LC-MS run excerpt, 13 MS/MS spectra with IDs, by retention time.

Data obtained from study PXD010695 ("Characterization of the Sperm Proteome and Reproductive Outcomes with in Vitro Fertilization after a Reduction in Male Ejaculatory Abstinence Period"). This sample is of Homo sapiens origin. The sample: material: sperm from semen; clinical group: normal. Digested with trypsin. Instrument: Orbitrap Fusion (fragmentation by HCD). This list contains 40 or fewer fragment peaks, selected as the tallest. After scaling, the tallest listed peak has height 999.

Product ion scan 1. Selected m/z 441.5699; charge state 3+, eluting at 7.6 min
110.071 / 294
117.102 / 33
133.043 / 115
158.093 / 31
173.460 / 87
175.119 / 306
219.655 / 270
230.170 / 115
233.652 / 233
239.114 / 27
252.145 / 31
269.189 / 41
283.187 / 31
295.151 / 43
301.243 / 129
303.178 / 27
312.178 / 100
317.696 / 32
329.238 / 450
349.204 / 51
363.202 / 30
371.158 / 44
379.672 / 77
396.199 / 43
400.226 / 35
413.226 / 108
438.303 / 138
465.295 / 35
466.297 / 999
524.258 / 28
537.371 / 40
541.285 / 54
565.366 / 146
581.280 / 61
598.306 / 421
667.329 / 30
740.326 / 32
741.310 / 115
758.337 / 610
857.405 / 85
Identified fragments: y1 (175.12) | y2 (312.18) | y3 (413.23) | y4 (541.29) | y5 (598.31) | y6 (758.34) | y6 2+ (379.67) | y7 (857.41) | b1 (329.24) | b2 (466.30) | b2 2+ (233.65) | b3 (565.37) | b3 2+ (283.19) | b4 2+ (363.20) | y1-NH3 (158.09) | y2-NH3 (295.15) | y3-NH3 (396.20) | y4-NH3 (524.26) | y5-NH3 (581.28) | y6-H2O (740.33) | y6-NH3 (741.31) | y6-NH3 2+ (371.16) | a1 (301.24) | a2 (438.30) | a3 (537.37) | int(TH) (239.11) | imm H (110.07) | imm C(cam) (133.04) | intact tag (230.17)
Sequence: [TMT6plex]-VHVC[Carbamidomethyl]GQTHR (confidence 99%)
Monoisotopic mass: 1321.6876 Da
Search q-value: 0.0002
Species: Homo sapiens

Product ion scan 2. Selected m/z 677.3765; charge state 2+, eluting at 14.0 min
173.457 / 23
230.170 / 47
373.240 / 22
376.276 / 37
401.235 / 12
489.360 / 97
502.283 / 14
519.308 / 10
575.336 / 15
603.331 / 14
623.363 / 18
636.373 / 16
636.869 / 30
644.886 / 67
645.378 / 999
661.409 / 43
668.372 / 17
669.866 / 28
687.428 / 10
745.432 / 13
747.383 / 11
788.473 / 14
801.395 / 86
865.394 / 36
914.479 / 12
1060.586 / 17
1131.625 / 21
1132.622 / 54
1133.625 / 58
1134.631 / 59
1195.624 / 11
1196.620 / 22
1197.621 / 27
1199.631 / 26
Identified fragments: y1 (376.28) | y2 (489.36) | b2 (401.24) | b3 (502.28) | b4 (603.33) | b6 (865.39) | y4-CH4SO (687.43) | y5-CH4SO (788.47) | b6-CH4SO (801.40) | b7-CH4SO (914.48) | a2 (373.24) | a4 (575.34) | precursor-CH4SO 2+ (645.38) | precursor-H2O 2+ (668.37) | intact tag (230.17)
Sequence: [TMT6plex]-GNTTM[Oxidation]DIK[TMT6plex] (confidence 90%)
Monoisotopic mass: 1352.7375 Da
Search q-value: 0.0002
Species: Homo sapiens

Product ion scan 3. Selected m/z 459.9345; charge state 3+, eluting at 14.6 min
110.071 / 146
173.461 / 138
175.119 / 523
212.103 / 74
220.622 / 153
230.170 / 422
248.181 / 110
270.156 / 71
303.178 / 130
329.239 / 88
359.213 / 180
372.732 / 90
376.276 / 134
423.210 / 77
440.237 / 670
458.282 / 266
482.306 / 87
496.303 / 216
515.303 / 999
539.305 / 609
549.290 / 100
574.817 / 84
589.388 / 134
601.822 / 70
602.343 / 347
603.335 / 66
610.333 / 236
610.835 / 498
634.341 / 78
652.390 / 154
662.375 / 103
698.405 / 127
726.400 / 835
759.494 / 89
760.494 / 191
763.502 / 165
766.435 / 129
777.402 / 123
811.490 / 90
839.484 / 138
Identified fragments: y1 (175.12) | y2 (303.18) | y3 (440.24) | y3 2+ (220.62) | y4 (539.31) | y4 2+ (270.16) | y5 (652.39) | y6 (766.44) | b1 (359.21) | b2 (458.28) | b3 (515.30) | b5 (726.40) | b6 (839.48) | b9 2+ (602.34) | y3-NH3 (423.21) | a5 (698.41) | a6 (811.49) | int(PN) (212.10) | imm H (110.07) | intact tag (230.17)
Sequence: [TMT6plex]-EVGPNIVHQR (confidence 90%)
Monoisotopic mass: 1376.7727 Da
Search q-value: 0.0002
Species: Homo sapiens

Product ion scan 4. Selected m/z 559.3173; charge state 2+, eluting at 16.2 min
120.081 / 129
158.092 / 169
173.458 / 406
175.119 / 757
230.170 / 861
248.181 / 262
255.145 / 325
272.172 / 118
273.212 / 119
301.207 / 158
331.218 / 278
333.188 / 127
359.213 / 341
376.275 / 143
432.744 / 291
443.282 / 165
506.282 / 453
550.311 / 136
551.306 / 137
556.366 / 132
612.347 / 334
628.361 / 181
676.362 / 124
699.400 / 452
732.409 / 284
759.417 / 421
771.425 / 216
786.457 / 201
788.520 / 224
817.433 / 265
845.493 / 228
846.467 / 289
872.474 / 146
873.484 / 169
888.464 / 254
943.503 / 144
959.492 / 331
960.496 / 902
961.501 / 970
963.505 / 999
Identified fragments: y1 (175.12) | y2 (272.17) | y9 (817.43) | b1 (301.21) | b3 (443.28) | b6 (628.36) | b7 (699.40) | b8 (846.47) | y1-NH3 (158.09) | y2-NH3 (255.15) | a1 (273.21) | precursor-H2O 2+ (550.31) | imm F (120.08) | intact tag (230.17)
Sequence: [TMT6plex]-AAAAGGAFPR (confidence 99%)
Monoisotopic mass: 1116.6243 Da
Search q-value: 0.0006
Species: Homo sapiens
Probably mixed in: [TMT6plex]-NVLTESAR, charge 2, m/z 559.82; its peaks: y3 (333.19) | b3 (556.37) | y6 (676.36) | b5 (786.46) | b6 (873.48)

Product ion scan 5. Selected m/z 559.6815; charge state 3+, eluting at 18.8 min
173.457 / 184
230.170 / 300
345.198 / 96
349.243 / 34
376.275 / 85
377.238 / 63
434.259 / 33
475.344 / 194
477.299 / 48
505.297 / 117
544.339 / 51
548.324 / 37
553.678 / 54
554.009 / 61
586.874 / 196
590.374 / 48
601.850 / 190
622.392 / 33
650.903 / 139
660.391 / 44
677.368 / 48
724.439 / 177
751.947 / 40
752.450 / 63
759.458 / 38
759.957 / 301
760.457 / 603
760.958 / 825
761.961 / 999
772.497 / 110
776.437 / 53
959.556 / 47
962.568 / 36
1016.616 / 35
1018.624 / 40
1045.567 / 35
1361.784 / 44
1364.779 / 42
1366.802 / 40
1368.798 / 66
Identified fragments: y1 (376.28) | y2 (475.34) | y3 (590.37) | y6 2+ (586.87) | y7 2+ (622.39) | y8 2+ (650.90) | b1 (377.24) | b2 (434.26) | b3 (505.30) | b6 2+ (544.34) | b7 2+ (601.85) | a1 (349.24) | a3 (477.30) | precursor-H2O 3+ (553.68) | precursor-NH3 3+ (554.01) | intact tag (230.17)
Sequence: [TMT6plex]-FGAPQK[TMT6plex]DVK[TMT6plex] (confidence 99%)
Monoisotopic mass: 1676.0230 Da
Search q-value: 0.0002
Species: Homo sapiens

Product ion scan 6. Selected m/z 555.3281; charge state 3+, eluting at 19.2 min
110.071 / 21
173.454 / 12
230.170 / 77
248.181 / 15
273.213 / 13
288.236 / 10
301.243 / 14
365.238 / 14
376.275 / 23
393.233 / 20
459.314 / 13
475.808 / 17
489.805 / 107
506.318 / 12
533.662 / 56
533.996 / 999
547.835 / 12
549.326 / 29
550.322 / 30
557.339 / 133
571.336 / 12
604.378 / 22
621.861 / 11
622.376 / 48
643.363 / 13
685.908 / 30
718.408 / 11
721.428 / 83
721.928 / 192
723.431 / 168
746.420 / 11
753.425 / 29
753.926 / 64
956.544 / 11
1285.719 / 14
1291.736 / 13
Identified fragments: y1 (376.28) | b1 (393.23) | b2 (506.32) | b4 2+ (489.81) | b5 2+ (571.34) | y2-CH4SO (459.31) | y3-CH4SO (622.38) | a1 (365.24) | precursor-CH4SO 3+ (534.00) | precursor-H2O 3+ (549.33) | intact tag (230.17)
Sequence: [TMT6plex]-YIK[TMT6plex]DYM[Oxidation]K[TMT6plex] (confidence 90%)
Monoisotopic mass: 1662.9624 Da
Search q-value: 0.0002

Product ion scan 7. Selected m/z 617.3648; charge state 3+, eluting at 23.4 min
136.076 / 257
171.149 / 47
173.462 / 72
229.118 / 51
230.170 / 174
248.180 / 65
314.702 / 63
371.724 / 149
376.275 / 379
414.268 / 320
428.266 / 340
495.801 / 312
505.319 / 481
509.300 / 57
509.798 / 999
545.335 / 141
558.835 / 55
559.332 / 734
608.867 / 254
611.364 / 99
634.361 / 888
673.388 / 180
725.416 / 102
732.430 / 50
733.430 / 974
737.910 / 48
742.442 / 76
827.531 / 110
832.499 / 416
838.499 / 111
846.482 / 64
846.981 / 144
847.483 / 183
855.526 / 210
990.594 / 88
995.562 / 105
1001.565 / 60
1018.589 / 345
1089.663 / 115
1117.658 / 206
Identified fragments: y1 (376.28) | y2 (505.32) | y3 (634.36) | y4 (733.43) | y5 (832.50) | y6 (995.56) | b3 2+ (314.70) | b4 (742.44) | b4 2+ (371.72) | b5 (855.53) | b5 2+ (428.27) | b6 (1018.59) | b6 2+ (509.80) | b7 (1117.66) | b7 2+ (559.33) | b8 2+ (608.87) | b9 2+ (673.39) | b10 2+ (737.91) | b4-NH3 (725.42) | b5-NH3 (838.50) | b6-NH3 (1001.57) | a5 (827.53) | a6 (990.59) | a7 (1089.66) | precursor-H2O 3+ (611.36) | int(VE) (229.12) | imm Y (136.08) | intact tag (230.17)
Sequence: [TMT6plex]-RLENLYVVEEK[TMT6plex] (confidence 99%)
Monoisotopic mass: 1849.0715 Da
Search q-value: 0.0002
Species: Homo sapiens

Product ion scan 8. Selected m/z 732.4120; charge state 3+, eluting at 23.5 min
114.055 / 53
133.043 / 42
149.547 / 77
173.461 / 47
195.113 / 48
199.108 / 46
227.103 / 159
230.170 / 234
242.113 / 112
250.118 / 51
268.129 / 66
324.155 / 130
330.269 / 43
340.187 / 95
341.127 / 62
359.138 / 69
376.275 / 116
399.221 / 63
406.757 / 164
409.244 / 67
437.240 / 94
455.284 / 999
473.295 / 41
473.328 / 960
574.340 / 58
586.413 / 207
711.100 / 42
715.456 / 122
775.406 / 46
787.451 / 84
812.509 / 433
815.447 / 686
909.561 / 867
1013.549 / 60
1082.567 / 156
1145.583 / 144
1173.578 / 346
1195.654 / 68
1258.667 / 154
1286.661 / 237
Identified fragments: y1 (376.28) | y2 (473.33) | y3 (586.41) | y4 (715.46) | y5 (812.51) | y5 2+ (406.76) | y6 (909.56) | y6 2+ (455.28) | b1 (114.06) | b2 (242.11) | b5 (815.45) | b7 (1013.55) | b8 (1173.58) | b9 (1286.66) | b5-H2O 2+ (399.22) | a5 (787.45) | a8 (1145.58) | a9 (1258.67) | int(PP) (195.11) | int(PT) (199.11) | int(PE) (227.10) | int(PPE) (324.16) | int(PEL) (340.19) | int(PTC[Carbamidomethyl]-H2O) (341.13) | int(PTC[Carbamidomethyl]) (359.14) | int(IPPE) (437.24) | int(DK[TMT6plex]) (473.30) | int(TDK[TMT6plex]) (574.34) | imm C(cam) (133.04) | intact tag (230.17)
Sequence: [Acetyl]-AQTDK[TMT6plex]PTC[Carbamidomethyl]IPPELPK[TMT6plex] (confidence 99%)
Monoisotopic mass: 2194.2073 Da
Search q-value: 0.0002

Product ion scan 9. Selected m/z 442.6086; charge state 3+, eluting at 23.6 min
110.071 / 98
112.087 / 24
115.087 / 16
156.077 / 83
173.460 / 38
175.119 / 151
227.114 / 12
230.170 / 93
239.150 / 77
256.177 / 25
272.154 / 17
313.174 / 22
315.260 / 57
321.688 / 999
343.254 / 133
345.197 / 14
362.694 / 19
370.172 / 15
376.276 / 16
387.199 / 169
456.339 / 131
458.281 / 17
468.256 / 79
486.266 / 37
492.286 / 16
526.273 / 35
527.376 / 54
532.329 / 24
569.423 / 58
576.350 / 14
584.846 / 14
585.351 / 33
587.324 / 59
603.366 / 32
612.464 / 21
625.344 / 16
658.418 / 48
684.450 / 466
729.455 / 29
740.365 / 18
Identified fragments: y1 (175.12) | y3 (387.20) | y4 2+ (272.15) | y5 2+ (321.69) | y8 2+ (492.29) | b1 (343.25) | b2 (456.34) | b3 (569.42) | b4 (684.45) | b8 2+ (576.35) | y3-NH3 (370.17) | y4-NH3 (526.27) | y5-NH3 (625.34) | y5-NH3 2+ (313.17) | y6-NH3 (740.37) | a1 (315.26) | int(VR) (256.18) | int(DVRP) (468.26) | imm R-NH3 (112.09) | intact tag (230.17)
Sequence: [TMT6plex]-ILLDVRPDR (confidence 99%)
Monoisotopic mass: 1324.8030 Da
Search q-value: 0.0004

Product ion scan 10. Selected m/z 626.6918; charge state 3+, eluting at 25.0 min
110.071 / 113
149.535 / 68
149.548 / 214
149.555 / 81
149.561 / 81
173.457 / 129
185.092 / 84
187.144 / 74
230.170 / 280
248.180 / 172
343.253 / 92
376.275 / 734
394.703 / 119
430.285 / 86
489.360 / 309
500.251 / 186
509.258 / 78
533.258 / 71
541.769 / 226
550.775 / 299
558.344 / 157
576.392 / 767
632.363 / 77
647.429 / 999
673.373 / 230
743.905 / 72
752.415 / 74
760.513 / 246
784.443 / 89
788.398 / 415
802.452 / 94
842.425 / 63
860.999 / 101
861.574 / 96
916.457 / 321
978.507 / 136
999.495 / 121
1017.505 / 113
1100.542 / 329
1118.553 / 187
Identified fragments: y1 (376.28) | y2 (489.36) | y3 (576.39) | y4 (647.43) | y5 (760.51) | b1 (343.25) | b2 (430.29) | b3 (558.34) | b4 (673.37) | b5 (788.40) | b6 (916.46) | b7 (1017.51) | b8 (1118.55) | b7-H2O (999.50) | b8-H2O (1100.54) | intact tag (230.17)
Sequence: [TMT6plex]-LSQDDQTTIASLK[TMT6plex] (confidence 99%)
Monoisotopic mass: 1877.0512 Da
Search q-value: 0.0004
Species: Homo sapiens

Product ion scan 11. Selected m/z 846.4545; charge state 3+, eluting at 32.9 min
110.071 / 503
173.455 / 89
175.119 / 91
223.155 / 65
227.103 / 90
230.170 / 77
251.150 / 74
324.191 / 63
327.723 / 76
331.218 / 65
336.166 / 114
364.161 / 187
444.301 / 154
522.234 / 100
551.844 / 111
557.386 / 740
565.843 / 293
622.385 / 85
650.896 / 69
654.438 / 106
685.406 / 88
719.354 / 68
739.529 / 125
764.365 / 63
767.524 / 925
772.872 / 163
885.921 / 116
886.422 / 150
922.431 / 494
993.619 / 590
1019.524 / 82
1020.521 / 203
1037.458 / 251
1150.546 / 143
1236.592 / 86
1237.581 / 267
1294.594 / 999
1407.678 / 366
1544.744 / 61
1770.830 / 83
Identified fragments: y1 (175.12) | y4 (522.23) | y6 (764.37) | y8 (922.43) | y9 (1037.46) | y10 (1150.55) | y11 (1237.58) | y12 (1294.59) | y13 (1407.68) | y14 (1544.74) | y14 2+ (772.87) | y16 (1770.83) | y16 2+ (885.92) | b1 (331.22) | b2 (444.30) | b3 (557.39) | b4 (654.44) | b5 (767.52) | b7 (993.62) | b8 2+ (565.84) | b9 2+ (622.39) | b10 2+ (650.90) | b11-H2O 2+ (685.41) | a5 (739.53) | int(HL-CO) (223.16) | int(PE) (227.10) | int(HL) (251.15) | int(PEH) (364.16) | imm H (110.07) | intact tag (230.17) | y16 2+ isotope (886.42)
Sequence: [TMT6plex]-TLLPIPEHLGSLDGTLESMER (confidence 99%)
Monoisotopic mass: 2536.3410 Da
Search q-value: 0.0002
Species: Homo sapiens

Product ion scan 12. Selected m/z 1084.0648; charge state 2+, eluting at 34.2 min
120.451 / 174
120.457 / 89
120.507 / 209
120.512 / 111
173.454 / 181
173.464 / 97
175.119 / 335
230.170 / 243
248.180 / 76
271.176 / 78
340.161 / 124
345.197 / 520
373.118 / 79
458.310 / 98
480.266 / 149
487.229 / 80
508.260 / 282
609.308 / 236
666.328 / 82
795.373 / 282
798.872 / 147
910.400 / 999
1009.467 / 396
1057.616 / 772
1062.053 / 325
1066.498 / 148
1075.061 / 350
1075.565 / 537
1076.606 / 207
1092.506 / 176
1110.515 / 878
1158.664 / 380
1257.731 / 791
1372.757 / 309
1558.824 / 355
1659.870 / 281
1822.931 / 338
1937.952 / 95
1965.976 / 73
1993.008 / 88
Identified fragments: y1 (175.12) | y4 (458.31) | y9 (1057.62) | y10 (1158.66) | y11 (1257.73) | y12 (1372.76) | y14 (1558.82) | y15 (1659.87) | y16 (1822.93) | b1 (345.20) | b2 (508.26) | b3 (609.31) | b4 (666.33) | b5 (795.37) | b6 (910.40) | b7 (1009.47) | b8 (1110.52) | b16 (1993.01) | y2-NH3 (271.18) | b8-H2O (1092.51) | a2 (480.27) | precursor-H2O 2+ (1075.06) | int(PQN) (340.16) | int(PQNF) (487.23) | intact tag (230.17) | precursor-H2O 2+ isotope (1075.57)
Sequence: [TMT6plex]-DYTGEDVTPQNFLAVLR (confidence 99%)
Monoisotopic mass: 2166.1160 Da
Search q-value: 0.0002
Species: Homo sapiens

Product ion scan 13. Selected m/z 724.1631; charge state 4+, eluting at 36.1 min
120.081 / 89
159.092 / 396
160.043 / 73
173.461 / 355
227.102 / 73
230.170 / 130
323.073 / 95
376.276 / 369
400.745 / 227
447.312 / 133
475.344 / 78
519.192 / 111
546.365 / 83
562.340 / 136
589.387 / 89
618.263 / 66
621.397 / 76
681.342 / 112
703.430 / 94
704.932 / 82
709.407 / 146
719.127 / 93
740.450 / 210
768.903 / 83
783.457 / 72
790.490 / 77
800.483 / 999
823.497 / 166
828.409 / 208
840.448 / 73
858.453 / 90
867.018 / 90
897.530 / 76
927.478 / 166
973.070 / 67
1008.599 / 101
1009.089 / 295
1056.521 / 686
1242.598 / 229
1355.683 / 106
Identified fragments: y1 (376.28) | y8 2+ (704.93) | y9 2+ (740.45) | y12 2+ (897.53) | b6 (858.45) | b6-H2O (840.45) | imm F (120.08) | intact tag (230.17)
Sequence: [TMT6plex]-AQDLSNLENTVAALK[TMT6plex]SEFQK[TMT6plex] (confidence 90%)
Monoisotopic mass: 2892.6165 Da
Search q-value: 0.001
Species: Homo sapiens